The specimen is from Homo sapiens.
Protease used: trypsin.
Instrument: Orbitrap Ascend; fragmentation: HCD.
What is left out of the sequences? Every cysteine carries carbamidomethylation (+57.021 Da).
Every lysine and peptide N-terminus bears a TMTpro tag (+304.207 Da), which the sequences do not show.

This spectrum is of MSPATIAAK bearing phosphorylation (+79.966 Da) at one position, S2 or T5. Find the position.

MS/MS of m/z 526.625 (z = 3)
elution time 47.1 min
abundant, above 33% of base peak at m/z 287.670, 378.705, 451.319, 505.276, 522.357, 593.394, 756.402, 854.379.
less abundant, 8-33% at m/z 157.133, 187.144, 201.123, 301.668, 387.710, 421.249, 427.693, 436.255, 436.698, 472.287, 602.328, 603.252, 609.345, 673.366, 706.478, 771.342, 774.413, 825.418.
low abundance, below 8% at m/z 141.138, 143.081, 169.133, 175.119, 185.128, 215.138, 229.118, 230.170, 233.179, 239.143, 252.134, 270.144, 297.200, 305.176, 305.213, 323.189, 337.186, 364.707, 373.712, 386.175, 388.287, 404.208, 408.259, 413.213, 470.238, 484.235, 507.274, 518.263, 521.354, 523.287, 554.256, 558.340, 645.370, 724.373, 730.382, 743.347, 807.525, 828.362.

Ion(s) b2 at 603.252, b4 at 771.342 and y5 at 807.525: match for S2, no match for T5. Site = S2; peptide = MS[Phospho]PATIAAK.

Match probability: 99%
Ions assigned: y1 451.319, y2 522.357, y3 593.394, y3(2+) 297.200, y4 706.478, y5 807.525, b1 436.255, b2 603.252, b4 771.342, b2-98 505.276, b3-98 602.328, b4-98 673.366, b5-98 774.413, b5-18 854.379, a1 408.259, a4 743.347, AA internal 143.081, IA-28 internal 157.133, IA internal 185.128, TI-28 internal 187.144, TI internal 215.138, PAT-18 internal 252.134, PAT internal 270.144, intact tag 305.213